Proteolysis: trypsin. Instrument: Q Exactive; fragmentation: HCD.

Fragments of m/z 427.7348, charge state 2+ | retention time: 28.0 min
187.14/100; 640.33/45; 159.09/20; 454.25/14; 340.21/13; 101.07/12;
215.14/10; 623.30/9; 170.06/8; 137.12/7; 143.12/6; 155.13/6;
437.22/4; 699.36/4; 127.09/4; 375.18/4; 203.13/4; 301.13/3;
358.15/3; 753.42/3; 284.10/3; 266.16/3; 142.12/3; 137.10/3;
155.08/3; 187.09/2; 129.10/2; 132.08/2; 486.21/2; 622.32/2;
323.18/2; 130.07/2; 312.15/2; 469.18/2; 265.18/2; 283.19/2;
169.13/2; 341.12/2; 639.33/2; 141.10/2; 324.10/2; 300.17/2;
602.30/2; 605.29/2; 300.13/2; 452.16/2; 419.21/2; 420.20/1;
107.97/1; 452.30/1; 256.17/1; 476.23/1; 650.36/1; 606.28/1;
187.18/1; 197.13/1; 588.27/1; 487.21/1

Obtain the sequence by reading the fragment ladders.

A precursor at m/z 427.7348 with charge 2+ means a neutral mass of 853.455 Da.

With water plus a proton (19.018) as the starting point, the y ladder from the C-terminus reads:
y1 155.13: +136.11 = K(+8.01)
y2 283.19: +128.06 = Q
y3 340.21: +57.02 = G
y4 454.25: +114.04 = N
y5 640.33: +186.08 = W
y6 753.42: +113.09 = L/I
Remaining mass between the last y ion and MH+: 101.04 = T

Match = TLWNGQK[Label:13C(6)15N(2)], mass (calc.) = 853.454 Da. The masses do not tell L from I, so that choice is not read from the ladders.

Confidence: near certain, 99%
Ion assignments: Imm-Q = 101.07, y1-18 = 137.12, y1 = 155.13, Imm-W = 159.09, a2 = 187.14, b2-18 = 197.13, b2 = 215.14, y2-18 = 265.18, y2-17 = 266.16, y2 = 283.19, int NGQ = 300.13, int LW = 300.17, int WN = 301.13, y5-17^2 = 312.15, y3-17 = 323.18, y3 = 340.21, int WNG = 358.15, y4-17 = 437.22, y4 = 454.25, int WNGQ = 486.21, y5-17 = 623.30, y5 = 640.33, y6 = 753.42